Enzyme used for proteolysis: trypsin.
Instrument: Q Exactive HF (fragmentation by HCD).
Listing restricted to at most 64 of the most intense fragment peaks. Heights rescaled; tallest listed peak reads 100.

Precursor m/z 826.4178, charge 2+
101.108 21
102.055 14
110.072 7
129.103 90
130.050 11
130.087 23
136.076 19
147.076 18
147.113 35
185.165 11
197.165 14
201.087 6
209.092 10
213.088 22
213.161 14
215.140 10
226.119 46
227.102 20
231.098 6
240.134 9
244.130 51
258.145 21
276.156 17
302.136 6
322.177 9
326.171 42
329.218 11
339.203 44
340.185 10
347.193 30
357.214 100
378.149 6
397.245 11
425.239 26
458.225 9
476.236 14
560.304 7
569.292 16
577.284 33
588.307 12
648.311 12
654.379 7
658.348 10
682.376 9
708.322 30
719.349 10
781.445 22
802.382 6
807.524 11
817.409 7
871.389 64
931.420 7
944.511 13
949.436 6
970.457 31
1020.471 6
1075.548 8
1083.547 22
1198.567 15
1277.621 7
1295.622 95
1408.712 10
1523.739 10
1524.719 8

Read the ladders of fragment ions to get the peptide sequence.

The precursor sits at m/z 826.4178 with charge 2+, so the neutral mass is 1650.821 Da.

y fragments, read from the C-terminus, starting with one water and one proton (19.018):
y1 147.113: +128.095 = K
y2 276.156: +129.043 = E
y3 347.193: +71.037 = A
y4 476.236: +129.043 = E
y5 577.284: +101.048 = T
y6 708.322: +131.038 = M
y7 871.389: +163.067 = Y
y8 970.457: +99.068 = V
y9 1083.547: +113.090 = L/I
y10 1198.567: +115.020 = D
y11 1295.622: +97.055 = P
y12 1408.712: +113.090 = L/I
y13 1523.739: +115.027 = D
From the last y ion to the whole peptide (MH+): 128.09 = K

Stepping through the b ions from the N-terminus, beginning from a proton (1.007):
b2 244.130: +243.123 = a gap that may be D + K, or R + S (this step gives no order)
b3 357.214: +113.084 = L/I
b5 569.292: +212.078 = a gap that may be D + P (this step gives no order)
b6 682.376: +113.084 = L/I
b7 781.445: +99.069 = V
b8 944.511: +163.066 = Y
b9 1075.548: +131.037 = M

So the match is KDLPDLVYMTEAEK, and its mass works out to 1650.817 Da. The steps do not tell L from I, so the letters chosen there are not shown by the ladders.

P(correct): 99%
Identified fragments: y1 = 147.11 | y2 = 276.16 | y3 = 347.19 | y4 = 476.24 | y5 = 577.28 | y6 = 708.32 | y7 = 871.39 | y8 = 970.46 | y9 = 1083.55 | y10 = 1198.57 | y11 = 1295.62 | y11^2+ = 648.31 | y12 = 1408.71 | y13 = 1523.74 | b2 = 244.13 | b3 = 357.21 | b5 = 569.29 | b6 = 682.38 | b7 = 781.45 | b8 = 944.51 | b9 = 1075.55 | y1-H2O = 129.10 | y1-NH3 = 130.09 | y2-H2O = 258.15 | y4-H2O = 458.23 | y11-H2O = 1277.62 | b2-H2O = 226.12 | b2-NH3 = 227.10 | b3-H2O = 339.20 | b3-NH3 = 340.19 | a1 = 101.11 | a3 = 329.22 | a6 = 654.38 | prec-H2O^2+ = 817.41 | int LV-CO = 185.17 | int EA = 201.09 | int PD = 213.09 | int LV = 213.16 | int TE = 231.10 | int TEA = 302.14 | int DLP = 326.17 | int PDLV = 425.24 | int PDLVY = 588.31 | int PDLVYM = 719.35 | E immonium = 102.06 | Y immonium = 136.08